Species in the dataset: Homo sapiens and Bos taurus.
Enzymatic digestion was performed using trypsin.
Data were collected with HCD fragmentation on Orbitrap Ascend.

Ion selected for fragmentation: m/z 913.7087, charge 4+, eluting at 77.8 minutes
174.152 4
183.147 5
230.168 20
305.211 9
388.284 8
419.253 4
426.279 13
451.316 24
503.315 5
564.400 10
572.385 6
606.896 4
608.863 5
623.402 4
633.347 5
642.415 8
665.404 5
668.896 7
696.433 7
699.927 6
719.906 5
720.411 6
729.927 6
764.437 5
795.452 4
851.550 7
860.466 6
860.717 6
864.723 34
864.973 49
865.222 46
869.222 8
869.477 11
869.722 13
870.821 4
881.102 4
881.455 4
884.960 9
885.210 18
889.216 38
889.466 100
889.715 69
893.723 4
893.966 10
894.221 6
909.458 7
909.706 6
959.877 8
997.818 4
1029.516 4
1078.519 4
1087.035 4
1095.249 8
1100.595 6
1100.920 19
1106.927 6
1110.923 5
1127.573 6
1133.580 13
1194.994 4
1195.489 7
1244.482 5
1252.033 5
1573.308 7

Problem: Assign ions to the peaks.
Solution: 451.316 [y1], 564.400 [y2], 572.385 [y4²⁺], 419.253 [b1], 851.550 [b2], 426.279 [b2²⁺], 503.315 [b4²⁺], 608.863 [b6²⁺], 665.404 [b7²⁺], 729.927 [b8²⁺], 606.896 [y5-H3PO4²⁺], 642.415 [y6-H3PO4²⁺], 699.927 [y7-H3PO4²⁺], 764.437 [b9-H3PO4²⁺], 1029.516 [b14-H3PO4²⁺], 1087.035 [b15-H3PO4²⁺], 889.216 [precursor-H3PO4⁴⁺], 909.458 [precursor-NH3⁴⁺], 305.211 [whole tag], 889.466 [precursor-H3PO4⁴⁺ M+1], 889.715 [precursor-H3PO4⁴⁺ M+2], 909.706 [precursor-NH3⁴⁺ M+1]

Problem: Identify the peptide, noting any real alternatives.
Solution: (tmtpro)-NK(tmtpro)PGPNIES(ph)GNEDDDAS(ph)FK(tmtpro)IK(tmtpro)
Confidence: 0.99

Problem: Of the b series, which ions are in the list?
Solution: b1, b2, b4, b6, b7 and b8.